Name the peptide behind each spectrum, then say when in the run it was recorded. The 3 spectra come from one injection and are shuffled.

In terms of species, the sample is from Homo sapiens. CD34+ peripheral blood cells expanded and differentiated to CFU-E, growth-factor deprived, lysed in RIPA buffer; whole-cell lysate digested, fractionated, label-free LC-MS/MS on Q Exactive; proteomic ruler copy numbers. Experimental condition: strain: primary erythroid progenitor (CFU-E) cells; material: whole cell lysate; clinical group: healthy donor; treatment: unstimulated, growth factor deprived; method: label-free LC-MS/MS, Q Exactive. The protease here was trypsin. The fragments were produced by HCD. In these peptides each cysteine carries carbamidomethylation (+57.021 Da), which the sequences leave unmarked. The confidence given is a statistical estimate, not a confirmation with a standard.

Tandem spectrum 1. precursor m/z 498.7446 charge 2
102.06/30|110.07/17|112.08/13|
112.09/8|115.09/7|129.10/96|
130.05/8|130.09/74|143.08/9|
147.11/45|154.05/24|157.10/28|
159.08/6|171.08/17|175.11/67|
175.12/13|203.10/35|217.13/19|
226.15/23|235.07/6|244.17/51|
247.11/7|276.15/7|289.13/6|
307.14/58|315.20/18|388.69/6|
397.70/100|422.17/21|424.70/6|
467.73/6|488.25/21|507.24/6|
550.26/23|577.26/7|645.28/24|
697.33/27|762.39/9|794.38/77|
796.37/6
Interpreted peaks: y1 147.11 | y2 307.14 | y3 422.17 | y4 550.26 | y5 697.33 | y6 794.38 | y6 2+ 397.70 | b2 203.10 | y1-H2O 129.10 | y1-NH3 130.09 | y2-H2O 289.13 | y6-H2O 2+ 388.69 | a2 175.11 | PFKD internal 488.25
Candidates, best first:
1. TTPFKDCK 0.99
Recorded at 30.2 min

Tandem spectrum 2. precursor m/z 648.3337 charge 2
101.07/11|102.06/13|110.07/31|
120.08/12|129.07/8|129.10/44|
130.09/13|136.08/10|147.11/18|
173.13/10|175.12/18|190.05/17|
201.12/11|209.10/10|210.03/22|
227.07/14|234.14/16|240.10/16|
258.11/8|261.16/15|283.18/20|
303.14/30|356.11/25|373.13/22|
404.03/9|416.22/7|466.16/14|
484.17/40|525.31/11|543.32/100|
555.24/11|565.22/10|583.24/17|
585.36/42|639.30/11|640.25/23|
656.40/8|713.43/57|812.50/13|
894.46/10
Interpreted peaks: y1 147.11 | y3 261.16 | y6 543.32 | y7 656.40 | y8 713.43 | y9 812.50 | b2 227.07 | b3 356.11 | b4 484.17 | b5 583.24 | b6 640.25 | y1-H2O 129.10 | y1-NH3 130.09 | b4-H2O 466.16 | b5-H2O 565.22 | a5 555.24 | EQ-H2O internal 240.10 | EQ internal 258.11 | PGK internal 283.18 | DEQ internal 373.13 | immonium Q 101.07 | immonium E 102.06
Candidates, best first:
1. (pyro)-QDEQVGLPGKGGK 0.99
Recorded at 65.9 min

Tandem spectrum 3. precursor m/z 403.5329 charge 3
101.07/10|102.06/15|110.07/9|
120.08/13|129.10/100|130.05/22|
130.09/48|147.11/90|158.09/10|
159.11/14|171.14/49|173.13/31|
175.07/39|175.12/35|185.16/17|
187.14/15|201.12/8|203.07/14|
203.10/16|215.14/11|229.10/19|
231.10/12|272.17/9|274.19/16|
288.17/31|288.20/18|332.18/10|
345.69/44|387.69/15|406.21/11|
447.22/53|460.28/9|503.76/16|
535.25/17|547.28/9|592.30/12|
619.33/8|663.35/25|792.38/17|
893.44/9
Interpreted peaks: y1 147.11 | y3 406.21 | y4 535.25 | y5 663.35 | y5 2+ 332.18 | y6 792.38 | y7 893.44 | y7 2+ 447.22 | y8 2+ 503.76 | y9 2+ 547.28 | b2 203.07 | y1-H2O 129.10 | y1-NH3 130.09 | y6-H2O 2+ 387.69 | a2 175.07 | SL-CO internal 173.13 | LT-CO internal 187.14 | SL internal 201.12 | TE-CO internal 203.10 | LT internal 215.14 | TE internal 231.10 | immonium E 102.06
Candidates, best first:
1. DSLTEKECVK 0.99
Recorded at 43.8 min